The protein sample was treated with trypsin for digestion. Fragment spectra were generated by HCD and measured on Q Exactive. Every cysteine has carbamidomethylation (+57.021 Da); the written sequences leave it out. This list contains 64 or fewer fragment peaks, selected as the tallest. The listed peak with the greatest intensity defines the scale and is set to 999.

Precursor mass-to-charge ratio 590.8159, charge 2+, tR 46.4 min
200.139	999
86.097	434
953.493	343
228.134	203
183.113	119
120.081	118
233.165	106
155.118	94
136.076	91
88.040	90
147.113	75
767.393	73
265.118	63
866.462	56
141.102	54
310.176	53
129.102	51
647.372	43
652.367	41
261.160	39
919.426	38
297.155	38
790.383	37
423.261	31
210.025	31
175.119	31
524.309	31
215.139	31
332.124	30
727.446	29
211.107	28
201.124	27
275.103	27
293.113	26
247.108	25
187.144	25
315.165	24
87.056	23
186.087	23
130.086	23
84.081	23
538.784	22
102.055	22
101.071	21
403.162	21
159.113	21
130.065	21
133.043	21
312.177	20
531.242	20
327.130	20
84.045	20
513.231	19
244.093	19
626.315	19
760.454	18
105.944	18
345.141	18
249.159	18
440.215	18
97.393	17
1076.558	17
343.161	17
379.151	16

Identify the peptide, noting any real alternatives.
* NISVDQTLYK 99%

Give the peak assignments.
* 200.139 = a2+
* 86.097 = Imm-L/I
* 953.493 = y8+
* 228.134 = b2+
* 183.113 = int. IS-H2O
* 136.076 = Imm-Y
* 88.040 = Imm-D
* 147.113 = y1+
* 767.393 = y6+
* 866.462 = y7+
* 310.176 = y2+
* 129.102 = y1-H2O+
* 652.367 = y5+
* 297.155 = b3-H2O+
* 423.261 = y3+
* 524.309 = y4+
* 215.139 = int. TL
* 211.107 = b2-NH3+
* 201.124 = int. IS
* 187.144 = int. TL-CO
* 315.165 = b3+
* 87.056 = a1+
* 130.086 = y1-NH3+
* 84.081 = Imm-K-NH3
* 101.071 = Imm-Q
* 327.130 = int. DQT-H2O
* 84.045 = Imm-Q-NH3
* 244.093 = int. DQ
* 345.141 = int. DQT
* 343.161 = int. VDQ

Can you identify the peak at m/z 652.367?
The ion observed at m/z 652.367 is y5+. It represents the last 5 residues (QTLYK), charge 1+.

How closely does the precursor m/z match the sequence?
By calculation the m/z is 590.8141, which means an error of +3.1 ppm.